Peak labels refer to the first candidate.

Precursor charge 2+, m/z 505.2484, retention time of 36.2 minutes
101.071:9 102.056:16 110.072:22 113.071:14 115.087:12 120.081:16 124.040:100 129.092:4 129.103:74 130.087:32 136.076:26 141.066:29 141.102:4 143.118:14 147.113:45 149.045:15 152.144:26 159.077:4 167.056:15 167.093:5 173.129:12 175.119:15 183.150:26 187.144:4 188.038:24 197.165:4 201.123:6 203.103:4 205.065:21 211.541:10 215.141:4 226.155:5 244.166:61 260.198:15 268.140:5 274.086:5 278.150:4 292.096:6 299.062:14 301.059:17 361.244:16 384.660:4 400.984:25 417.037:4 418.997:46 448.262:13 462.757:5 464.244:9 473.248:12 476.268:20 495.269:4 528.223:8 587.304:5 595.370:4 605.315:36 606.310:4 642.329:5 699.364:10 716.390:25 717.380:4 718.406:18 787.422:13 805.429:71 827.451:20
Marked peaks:
  102.056 immonium E
  129.103 y1-18
  130.087 y1-17
  141.066 b2-64
  147.113 y1
  205.065 b2
  260.198 y2
  274.086 b3-18
  292.096 b3
  361.244 y3
  473.248 prec-64^2+
  476.268 y4
  587.304 y5-18
  605.315 y5
  718.406 y6
  787.422 y7-18
  805.429 y7
Candidates, best first: {"GM(ox)SLEDTLK": "near certain"}
Modified residues: oxidation on M2
Chemical formula: C41H72N10O17S
Monoisotopic mass: 1008.4798 Da
Bond coverage: 7 of 8
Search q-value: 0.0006
Protein match: Glycerol-3-phosphate dehydrogenase [NAD(P)+] (gpsA, Q182W5)
Position in protein: 268-276
Protein's organism: Clostridioides difficile
Observed mass: 1008.482 Da
Order not fixed by the main ion series: G1-M2

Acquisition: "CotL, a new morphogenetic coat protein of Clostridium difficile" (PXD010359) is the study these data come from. The sample under study is from Clostridioides difficile 630. Sample details: strain: 630; material: spores; extract: total spore proteins, urea 8 M. Peptides were produced with trypsin as the protease. Acquisition: HCD on Q Exactive HF.